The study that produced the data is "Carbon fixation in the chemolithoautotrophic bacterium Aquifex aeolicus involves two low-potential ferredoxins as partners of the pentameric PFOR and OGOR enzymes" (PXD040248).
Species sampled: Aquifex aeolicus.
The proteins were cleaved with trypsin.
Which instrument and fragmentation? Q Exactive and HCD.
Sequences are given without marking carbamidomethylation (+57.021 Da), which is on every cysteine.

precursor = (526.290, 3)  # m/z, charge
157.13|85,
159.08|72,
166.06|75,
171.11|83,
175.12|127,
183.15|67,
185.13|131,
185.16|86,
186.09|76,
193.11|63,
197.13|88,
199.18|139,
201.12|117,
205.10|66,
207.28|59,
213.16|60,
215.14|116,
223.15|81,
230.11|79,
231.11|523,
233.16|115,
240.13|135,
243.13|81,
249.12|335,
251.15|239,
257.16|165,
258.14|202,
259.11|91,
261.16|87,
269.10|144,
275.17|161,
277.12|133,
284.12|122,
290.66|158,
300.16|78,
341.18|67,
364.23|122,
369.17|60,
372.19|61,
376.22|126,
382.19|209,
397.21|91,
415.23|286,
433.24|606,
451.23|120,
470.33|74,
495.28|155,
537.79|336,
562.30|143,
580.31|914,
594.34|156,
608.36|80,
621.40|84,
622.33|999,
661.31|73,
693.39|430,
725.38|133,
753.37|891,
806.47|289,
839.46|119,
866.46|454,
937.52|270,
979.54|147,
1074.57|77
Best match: EFLIHMLLFGTQK
Conf.: 99%
Competing matches: none
Modifications: none; Theoretical neutral mass: 1575.8483 Da; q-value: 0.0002; Protein: CRISPR type III-associated protein domain-containing protein (aq_380, O66701); Residues: 231-243; Species: Aquifex aeolicus; Residues the ladder does not order: E1-F2, Q12-K13
Labelled peaks:
157.13|85 "?",
159.08|72 "int(GT)",
166.06|75 "?",
171.11|83 "?",
175.12|127 "?",
183.15|67 "?",
185.13|131 "?",
185.16|86 "?",
186.09|76 "?",
193.11|63 "?",
197.13|88 "?",
199.18|139 "?",
201.12|117 "?",
205.10|66 "int(FG)",
207.28|59 "?",
213.16|60 "?",
215.14|116 "?",
223.15|81 "int(IH-CO)",
230.11|79 "int(TQ)",
231.11|523 "?",
233.16|115 "int(FL-CO)",
240.13|135 "?",
243.13|81 "?",
249.12|335 "a2",
251.15|239 "int(IH)",
257.16|165 "y2-H2O",
258.14|202 "y2-NH3",
259.11|91 "b2-H2O",
261.16|87 "int(FL)",
269.10|144 "int(HM)",
275.17|161 "y2",
277.12|133 "b2",
284.12|122 "?",
290.66|158 "y5++",
300.16|78 "?",
341.18|67 "?",
364.23|122 "int(LIH)",
369.17|60 "?",
372.19|61 "b3-H2O",
376.22|126 "y3",
382.19|209 "int(IHM)",
397.21|91 "?",
415.23|286 "y4-H2O",
433.24|606 "y4",
451.23|120 "?",
470.33|74 "?",
495.28|155 "int(LIHM)",
537.79|336 "y9++",
562.30|143 "y5-H2O",
580.31|914 "y5",
594.34|156 "y10++",
608.36|80 "?",
621.40|84 "?",
622.33|999 "b5-H2O",
661.31|73 "?",
693.39|430 "y6",
725.38|133 "?",
753.37|891 "b6-H2O",
806.47|289 "y7",
839.46|119 "?",
866.46|454 "b7-H2O",
937.52|270 "y8",
979.54|147 "b8-H2O",
1074.57|77 "y9"